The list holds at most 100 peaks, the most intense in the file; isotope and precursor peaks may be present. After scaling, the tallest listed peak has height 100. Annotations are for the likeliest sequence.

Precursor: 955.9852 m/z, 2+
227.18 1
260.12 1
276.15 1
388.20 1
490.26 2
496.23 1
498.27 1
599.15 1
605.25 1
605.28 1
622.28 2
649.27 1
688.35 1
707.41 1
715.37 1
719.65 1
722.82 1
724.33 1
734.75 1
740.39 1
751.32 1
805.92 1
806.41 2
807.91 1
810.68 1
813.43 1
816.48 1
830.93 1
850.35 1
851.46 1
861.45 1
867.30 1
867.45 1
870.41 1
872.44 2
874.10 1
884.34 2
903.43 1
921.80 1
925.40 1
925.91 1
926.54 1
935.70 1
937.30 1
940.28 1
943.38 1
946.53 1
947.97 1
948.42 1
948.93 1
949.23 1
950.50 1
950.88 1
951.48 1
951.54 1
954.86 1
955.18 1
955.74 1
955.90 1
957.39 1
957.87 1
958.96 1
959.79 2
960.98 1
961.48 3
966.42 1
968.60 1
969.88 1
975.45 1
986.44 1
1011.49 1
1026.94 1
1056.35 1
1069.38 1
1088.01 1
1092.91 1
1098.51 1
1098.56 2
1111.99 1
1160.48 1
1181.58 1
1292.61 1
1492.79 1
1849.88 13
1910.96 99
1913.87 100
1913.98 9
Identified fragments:
y4+ 490.26
y5+ 605.28
y13++ 806.41
y8+ 961.48
y9+ 1098.56
precursor+ 1910.96
Candidate sequences: {"LADLREDHKDLDDSIR": "90%"}
Formula: C79H131N25O30
Share of listed intensity explained: 38%
Cleavages seen: 5 of 15
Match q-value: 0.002
Source protein: Conserved coiled-coil domain protein (CCNA_03397, A0A0H3CBH5)
Protein positions: 21-36
Organism: Caulobacter vibrioides
Order not shown by the fragments: L1-D3, L4-D7, K9-L11, D13-R16

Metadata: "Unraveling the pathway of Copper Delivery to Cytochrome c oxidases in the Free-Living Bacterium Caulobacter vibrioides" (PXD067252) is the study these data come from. Sampled organism(s): Caulobacter vibrioides NA1000. Conditions of this sample: strain: NA1000; material: whole cells. The protein sample was treated with trypsin for digestion. Instrument = timsTOF Pro.